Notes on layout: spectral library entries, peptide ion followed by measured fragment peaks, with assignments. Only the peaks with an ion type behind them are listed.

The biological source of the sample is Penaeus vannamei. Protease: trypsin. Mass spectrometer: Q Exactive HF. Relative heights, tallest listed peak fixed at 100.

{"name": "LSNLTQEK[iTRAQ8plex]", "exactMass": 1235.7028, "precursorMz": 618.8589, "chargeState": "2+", "ms2": [[102.0552,12.9,"imm E"],[173.1283,12.2,"a2"],[183.1120,8.6,"b2-H2O"],[201.1236,14.4,"b2"],[297.1554,24.6,"b3-H2O"],[315.1656,45.8,"b3"],[451.3144,100.0,"y1"],[562.3482,16.8,"y2-H2O"],[580.3589,55.4,"y2"],[691.3918,24.8,"y3-NH3"],[708.4201,24.3,"y3"],[809.4666,57.2,"y4"],[922.5555,7.5,"y5"]]}
Confidence: 0.99